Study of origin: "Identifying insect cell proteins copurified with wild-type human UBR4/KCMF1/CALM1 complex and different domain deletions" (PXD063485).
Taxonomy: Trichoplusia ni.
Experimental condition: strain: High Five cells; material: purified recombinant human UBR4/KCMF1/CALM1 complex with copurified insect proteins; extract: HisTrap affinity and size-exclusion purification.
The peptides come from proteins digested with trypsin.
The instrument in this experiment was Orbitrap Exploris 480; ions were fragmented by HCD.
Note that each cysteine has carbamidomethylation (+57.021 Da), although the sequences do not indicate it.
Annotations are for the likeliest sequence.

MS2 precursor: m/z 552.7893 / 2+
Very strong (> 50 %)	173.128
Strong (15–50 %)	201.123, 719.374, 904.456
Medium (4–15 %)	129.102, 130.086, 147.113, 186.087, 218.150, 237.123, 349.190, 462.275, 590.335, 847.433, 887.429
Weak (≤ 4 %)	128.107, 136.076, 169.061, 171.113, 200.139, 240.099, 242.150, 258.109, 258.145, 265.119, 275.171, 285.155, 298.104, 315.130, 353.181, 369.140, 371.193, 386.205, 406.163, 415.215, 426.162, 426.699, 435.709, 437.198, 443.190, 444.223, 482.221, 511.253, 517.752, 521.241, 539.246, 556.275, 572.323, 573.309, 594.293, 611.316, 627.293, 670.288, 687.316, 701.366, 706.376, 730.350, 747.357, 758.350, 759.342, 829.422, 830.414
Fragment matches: 147.113: y1; 218.150: y2; 349.190: y3; 462.275: y4; 590.335: y5; 719.374: y6; 847.433: y7; 904.456: y8; 201.123: b2; 258.145: b3; 386.205: b4; 887.429: b8; 129.102: y1-H2O; 130.086: y1-NH3; 200.139: y2-H2O; 573.309: y5-NH3; 701.366: y6-H2O; 829.422: y7-H2O; 830.414: y7-NH3; 415.215: y7-H2O++; 444.223: y8-NH3++; 173.128: a2; 171.113: LG internal; 186.087: GQ internal; 240.099: QE-H2O internal; 242.150: QL internal; 258.109: QE internal; 315.130: GQE internal; 353.181: EQL-H2O internal; 371.193: EQL internal; 443.190: GQEQ internal
Top hit: SLGQEQLMAK
Est. probability: 99%
Mods: none; Share of listed intensity explained: 84%; Cleavages seen: 8 of 9; Source protein: ubiquitinyl hydrolase 1 (LOC113492721, A0A7E5VD15); Residues: 1667-1676; Observed mass: 1103.564 Da